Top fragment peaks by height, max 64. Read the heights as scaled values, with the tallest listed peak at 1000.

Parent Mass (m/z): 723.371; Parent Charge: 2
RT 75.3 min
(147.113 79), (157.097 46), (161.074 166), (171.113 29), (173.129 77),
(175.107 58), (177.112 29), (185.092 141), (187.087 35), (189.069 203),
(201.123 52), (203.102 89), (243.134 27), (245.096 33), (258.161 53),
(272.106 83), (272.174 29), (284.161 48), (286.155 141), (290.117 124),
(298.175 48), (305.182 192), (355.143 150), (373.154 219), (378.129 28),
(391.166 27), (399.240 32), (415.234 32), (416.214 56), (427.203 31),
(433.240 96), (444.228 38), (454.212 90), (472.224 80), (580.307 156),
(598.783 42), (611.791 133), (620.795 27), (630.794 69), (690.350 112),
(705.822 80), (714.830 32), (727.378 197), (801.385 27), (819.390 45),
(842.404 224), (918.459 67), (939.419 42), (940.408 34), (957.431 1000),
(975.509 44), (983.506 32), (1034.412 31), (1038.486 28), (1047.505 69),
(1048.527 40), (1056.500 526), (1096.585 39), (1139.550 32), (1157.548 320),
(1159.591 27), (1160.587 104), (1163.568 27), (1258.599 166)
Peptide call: VWLEVEPEGM[Oxidation]LK (fairly confident, 90%)
Elemental formula: C66H104N14O20S
Bond coverage: 6 of 11
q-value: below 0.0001
Source protein: Cell surface glycoprotein MUC18 (MCAM, E1BHQ9)
Protein positions: 251-262
Organism: Bos taurus
Observed mass: 1444.727 Da
Stretches of unproven order: V1-W2, P7-L11
Fragment matches: {"y1": 147.11, "a2": 258.16, "b2": 286.16, "b3": 399.24, "y6": 690.35, "y7-H2O": 801.39, "y7": 819.39, "y8": 918.46, "y9-CH4SO": 983.51, "y9": 1047.51, "y10-CH4SO": 1096.59, "y10": 1160.59}

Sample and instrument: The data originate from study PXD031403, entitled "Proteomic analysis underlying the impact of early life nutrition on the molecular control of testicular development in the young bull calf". This sample is of Bos taurus origin. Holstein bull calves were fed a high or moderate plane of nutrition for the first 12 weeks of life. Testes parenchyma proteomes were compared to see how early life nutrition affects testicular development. Testis tissue homogenized, digested with PreOmics iST kit; label-free DDA on Q Exactive HF-X with M-Class UPLC, C18 column, 85 min gradient. Recorded for this sample: material: testes parenchyma. The digestion used trypsin. Precursor fragmentation: HCD.